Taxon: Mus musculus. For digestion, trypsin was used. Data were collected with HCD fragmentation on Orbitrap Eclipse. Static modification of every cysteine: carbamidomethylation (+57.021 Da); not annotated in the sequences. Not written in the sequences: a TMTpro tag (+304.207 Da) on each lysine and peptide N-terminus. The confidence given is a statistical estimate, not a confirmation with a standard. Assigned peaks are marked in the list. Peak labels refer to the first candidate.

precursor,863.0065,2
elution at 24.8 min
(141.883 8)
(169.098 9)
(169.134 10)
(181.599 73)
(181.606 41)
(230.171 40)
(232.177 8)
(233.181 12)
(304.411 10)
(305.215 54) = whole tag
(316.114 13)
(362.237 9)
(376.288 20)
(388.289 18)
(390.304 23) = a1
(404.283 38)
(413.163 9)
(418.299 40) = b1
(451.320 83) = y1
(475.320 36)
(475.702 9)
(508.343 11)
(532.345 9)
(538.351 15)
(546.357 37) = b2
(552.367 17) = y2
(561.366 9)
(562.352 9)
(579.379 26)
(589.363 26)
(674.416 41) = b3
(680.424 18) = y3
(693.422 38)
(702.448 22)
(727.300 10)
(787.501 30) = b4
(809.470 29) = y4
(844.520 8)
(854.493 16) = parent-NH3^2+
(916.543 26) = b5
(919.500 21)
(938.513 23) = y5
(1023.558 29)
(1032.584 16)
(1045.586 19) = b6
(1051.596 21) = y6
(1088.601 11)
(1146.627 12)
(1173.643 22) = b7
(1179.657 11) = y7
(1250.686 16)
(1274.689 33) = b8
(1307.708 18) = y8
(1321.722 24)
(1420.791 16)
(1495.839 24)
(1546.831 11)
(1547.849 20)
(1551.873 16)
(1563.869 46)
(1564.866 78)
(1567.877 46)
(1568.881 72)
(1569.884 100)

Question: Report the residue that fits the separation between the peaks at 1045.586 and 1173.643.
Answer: Here the gap is 128.057, a match for glutamine (Q) with its residue mass of 128.059.

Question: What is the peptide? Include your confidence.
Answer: LQQLEEQTK
Reliability: confident, 99%
Close rivals: none

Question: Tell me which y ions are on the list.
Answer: y1, y2, y3, y4, y5, y6, y7 and y8.

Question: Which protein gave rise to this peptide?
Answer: Bridging integrator 3 (Bin3, Q9JI08), residues 31 to 39.

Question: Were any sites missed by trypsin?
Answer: The peptide contains none.